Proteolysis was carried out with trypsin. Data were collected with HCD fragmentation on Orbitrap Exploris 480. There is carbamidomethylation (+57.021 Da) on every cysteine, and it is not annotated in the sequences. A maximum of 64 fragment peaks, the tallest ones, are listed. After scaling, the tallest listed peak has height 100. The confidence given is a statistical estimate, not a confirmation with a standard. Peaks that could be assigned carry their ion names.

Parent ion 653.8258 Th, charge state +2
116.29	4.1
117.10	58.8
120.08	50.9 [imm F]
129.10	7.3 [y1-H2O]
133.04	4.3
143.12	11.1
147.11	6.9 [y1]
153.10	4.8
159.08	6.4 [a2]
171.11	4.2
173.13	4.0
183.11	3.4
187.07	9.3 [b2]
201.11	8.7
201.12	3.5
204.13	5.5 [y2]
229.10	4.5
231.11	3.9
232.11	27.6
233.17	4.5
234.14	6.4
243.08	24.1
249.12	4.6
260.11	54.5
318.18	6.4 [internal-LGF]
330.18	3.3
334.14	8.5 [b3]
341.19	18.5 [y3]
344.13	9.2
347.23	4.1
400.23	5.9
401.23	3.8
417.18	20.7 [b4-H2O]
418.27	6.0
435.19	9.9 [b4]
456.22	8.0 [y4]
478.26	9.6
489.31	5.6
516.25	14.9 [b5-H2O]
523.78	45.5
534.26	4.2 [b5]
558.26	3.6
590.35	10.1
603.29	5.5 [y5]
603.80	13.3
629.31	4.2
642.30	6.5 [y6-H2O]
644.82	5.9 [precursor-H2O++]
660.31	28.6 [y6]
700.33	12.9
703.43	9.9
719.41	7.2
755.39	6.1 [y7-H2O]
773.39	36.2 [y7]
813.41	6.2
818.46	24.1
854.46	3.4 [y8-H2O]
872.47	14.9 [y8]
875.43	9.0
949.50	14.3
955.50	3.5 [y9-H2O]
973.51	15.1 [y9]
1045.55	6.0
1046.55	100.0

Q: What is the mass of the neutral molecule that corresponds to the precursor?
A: 1305.637 Da, i.e. (m/z − 1.00728) × 2.

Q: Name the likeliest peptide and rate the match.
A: DAFTVLGFDHGK
Match probability: 99%
Looks chimeric with: VCPMDLTAALSK, charge 2, m/z 653.33; its peaks: 234.14: y2, 260.11: b2, 347.23: y3, 418.27: y4, 489.31: y5, 590.35: y6, 703.43: y7, 818.46: y8, 949.50: y9, 1046.55: y10